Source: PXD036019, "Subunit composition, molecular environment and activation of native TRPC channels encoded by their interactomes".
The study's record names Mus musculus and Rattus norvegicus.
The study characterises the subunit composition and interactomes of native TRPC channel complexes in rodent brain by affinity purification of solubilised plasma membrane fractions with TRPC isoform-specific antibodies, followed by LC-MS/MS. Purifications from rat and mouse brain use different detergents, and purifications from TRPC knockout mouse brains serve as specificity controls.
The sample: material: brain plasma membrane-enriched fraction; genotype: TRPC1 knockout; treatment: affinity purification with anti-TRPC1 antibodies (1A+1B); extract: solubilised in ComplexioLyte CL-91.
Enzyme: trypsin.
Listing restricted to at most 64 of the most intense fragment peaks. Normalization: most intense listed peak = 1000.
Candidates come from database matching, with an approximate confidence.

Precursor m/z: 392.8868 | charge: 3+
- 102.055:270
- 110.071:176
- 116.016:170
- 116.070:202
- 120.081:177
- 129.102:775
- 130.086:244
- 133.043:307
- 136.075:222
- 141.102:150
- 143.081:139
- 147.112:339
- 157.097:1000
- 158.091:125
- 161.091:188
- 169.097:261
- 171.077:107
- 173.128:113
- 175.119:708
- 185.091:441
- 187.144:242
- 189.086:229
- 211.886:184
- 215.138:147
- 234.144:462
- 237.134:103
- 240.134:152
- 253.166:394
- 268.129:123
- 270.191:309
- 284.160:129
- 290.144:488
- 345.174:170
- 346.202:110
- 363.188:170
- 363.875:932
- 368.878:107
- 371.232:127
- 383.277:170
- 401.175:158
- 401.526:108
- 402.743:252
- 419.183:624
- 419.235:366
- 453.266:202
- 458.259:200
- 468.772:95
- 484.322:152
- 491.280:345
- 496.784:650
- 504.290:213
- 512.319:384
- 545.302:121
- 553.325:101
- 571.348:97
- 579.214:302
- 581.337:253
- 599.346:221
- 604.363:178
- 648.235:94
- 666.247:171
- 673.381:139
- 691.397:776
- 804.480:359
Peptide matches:
* SPSTISLKESK, confident, 99%
Formula: C50H89N13O19 | Intensity explained: 48% | Bond coverage: 10 of 10 | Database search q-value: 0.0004
Explained peaks:
- 102.055:270 E immonium
- 110.071:176 none
- 116.016:170 none
- 116.070:202 none
- 120.081:177 none
- 129.102:775 y1-H2O
- 130.086:244 y1-NH3
- 133.043:307 none
- 136.075:222 none
- 141.102:150 none
- 143.081:139 none
- 147.112:339 y1
- 157.097:1000 a2
- 158.091:125 none
- 161.091:188 none
- 169.097:261 none
- 171.077:107 none
- 173.128:113 none
- 175.119:708 none
- 185.091:441 b2
- 187.144:242 none
- 189.086:229 none
- 211.886:184 none
- 215.138:147 none
- 234.144:462 y2
- 237.134:103 none
- 240.134:152 none
- 253.166:394 none
- 268.129:123 none
- 270.191:309 none
- 284.160:129 none
- 290.144:488 none
- 345.174:170 y3-H2O
- 346.202:110 y6++
- 363.188:170 y3
- 363.875:932 y10+++
- 368.878:107 none
- 371.232:127 internal LKE
- 383.277:170 none
- 401.175:158 none
- 401.526:108 none
- 402.743:252 y7++
- 419.183:624 none
- 419.235:366 none
- 453.266:202 y8++
- 458.259:200 internal SLKE
- 468.772:95 none
- 484.322:152 none
- 491.280:345 y4
- 496.784:650 y9++
- 504.290:213 none
- 512.319:384 none
- 545.302:121 none
- 553.325:101 none
- 571.348:97 none
- 579.214:302 none
- 581.337:253 none
- 599.346:221 internal PSTISL
- 604.363:178 y5
- 648.235:94 none
- 666.247:171 none
- 673.381:139 y6-H2O
- 691.397:776 y6
- 804.480:359 y7